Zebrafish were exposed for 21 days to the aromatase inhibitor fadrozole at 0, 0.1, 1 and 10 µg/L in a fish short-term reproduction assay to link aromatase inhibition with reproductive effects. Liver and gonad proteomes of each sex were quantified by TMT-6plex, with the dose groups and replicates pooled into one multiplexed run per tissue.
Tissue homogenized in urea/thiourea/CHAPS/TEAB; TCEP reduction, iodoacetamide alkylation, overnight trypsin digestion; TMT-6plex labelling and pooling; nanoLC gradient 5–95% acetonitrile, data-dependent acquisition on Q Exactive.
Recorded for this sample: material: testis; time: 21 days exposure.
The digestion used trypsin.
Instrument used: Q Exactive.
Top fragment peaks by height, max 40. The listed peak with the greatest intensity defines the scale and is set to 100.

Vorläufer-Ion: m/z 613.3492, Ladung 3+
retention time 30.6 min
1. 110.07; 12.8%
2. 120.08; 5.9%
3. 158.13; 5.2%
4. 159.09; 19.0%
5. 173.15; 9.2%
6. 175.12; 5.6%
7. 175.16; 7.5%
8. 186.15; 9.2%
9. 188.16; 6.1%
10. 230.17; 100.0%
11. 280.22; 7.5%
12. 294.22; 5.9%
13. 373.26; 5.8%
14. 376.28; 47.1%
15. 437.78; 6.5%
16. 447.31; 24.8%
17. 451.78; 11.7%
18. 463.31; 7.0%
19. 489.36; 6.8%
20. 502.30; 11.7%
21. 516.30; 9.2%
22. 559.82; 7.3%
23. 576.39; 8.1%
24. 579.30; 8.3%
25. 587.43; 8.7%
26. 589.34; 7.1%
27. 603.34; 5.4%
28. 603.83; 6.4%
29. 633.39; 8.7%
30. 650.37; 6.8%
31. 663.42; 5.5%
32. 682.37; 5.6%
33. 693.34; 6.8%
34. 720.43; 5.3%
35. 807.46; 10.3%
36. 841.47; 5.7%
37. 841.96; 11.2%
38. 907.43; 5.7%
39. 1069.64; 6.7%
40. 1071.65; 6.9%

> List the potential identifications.
[TMT6plex]-K[TMT6plex]WEESSWAK[TMT6plex]
How sure: near certain
Other possibilities: none found

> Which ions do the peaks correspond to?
{"y1 +K[TMT6plex]": 376.28, "y2 +A": 447.31, "y3 +W": 633.39, "y4 +S": 720.43, "y5 +S": 807.46, "b1 +[TMT6plex]-K[TMT6plex]": 587.43, "b1²⁺": 294.22, "b3²⁺ +WE": 451.78, "b4²⁺ +E": 516.30, "b5²⁺ +S": 559.82, "b6²⁺ +S": 603.34, "imm. W": 159.09, "cleaved tag": 230.17, "b6²⁺ M+1": 603.83}